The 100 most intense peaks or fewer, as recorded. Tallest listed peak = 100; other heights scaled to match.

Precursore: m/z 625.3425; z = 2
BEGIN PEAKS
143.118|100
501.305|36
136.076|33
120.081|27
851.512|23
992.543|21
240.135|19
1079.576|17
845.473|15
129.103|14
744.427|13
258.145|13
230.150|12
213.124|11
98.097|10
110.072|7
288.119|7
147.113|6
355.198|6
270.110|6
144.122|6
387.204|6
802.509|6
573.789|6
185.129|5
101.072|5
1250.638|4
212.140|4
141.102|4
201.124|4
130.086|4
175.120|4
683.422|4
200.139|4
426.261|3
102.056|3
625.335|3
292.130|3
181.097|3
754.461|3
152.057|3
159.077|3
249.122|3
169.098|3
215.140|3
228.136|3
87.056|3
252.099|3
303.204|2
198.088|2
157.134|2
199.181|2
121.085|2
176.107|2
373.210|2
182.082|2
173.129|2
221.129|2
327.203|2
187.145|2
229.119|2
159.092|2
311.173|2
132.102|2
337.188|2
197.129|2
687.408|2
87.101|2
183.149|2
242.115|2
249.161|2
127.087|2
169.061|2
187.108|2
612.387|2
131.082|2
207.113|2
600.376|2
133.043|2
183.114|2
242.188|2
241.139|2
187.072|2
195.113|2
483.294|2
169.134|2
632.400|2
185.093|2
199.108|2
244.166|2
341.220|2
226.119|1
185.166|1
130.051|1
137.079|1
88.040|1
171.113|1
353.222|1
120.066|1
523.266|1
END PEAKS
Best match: [+57.0215]-ISFTGSVPTGVK
Certainty: 85%
Matched intensity: 59% | Observed mass: 1248.670 Da
Peak identities:
120.081 → imm F
121.085 → imm F M+1
129.103 → y1-H2O+
130.086 → y1-NH3+
131.082 → internal TG-CO
143.118 → a1+
144.122 → a1+ M+1
147.113 → y1+
159.077 → internal TG
169.098 → internal SV-H2O
169.134 → internal VP-CO
171.113 → b1+
181.097 → internal PT-H2O
187.108 → internal SV
197.129 → internal VP
199.108 → internal PT
221.129 → internal FT-CO
230.150 → a2+
240.135 → b2-H2O+
241.139 → b2-H2O+ M+1
249.122 → internal FT
258.145 → b2+
303.204 → y3+
355.198 → internal VPTG
387.204 → b3-H2O+
483.294 → y5-H2O+
501.305 → y5+
600.376 → y6+
687.408 → y7+
744.427 → y8+
845.473 → y9+
992.543 → y10+
1079.576 → y11+

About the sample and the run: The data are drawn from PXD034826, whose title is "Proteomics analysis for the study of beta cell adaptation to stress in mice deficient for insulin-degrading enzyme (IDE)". Sample origin: Mus musculus. The sample: strain: NOD; material: pancreatic islets. Enzymatic digestion was performed using trypsin. The instrument in this experiment was timsTOF. These are deconvoluted peaks, so an ion of higher charge, the precursor included, can appear at its 1+ m/z.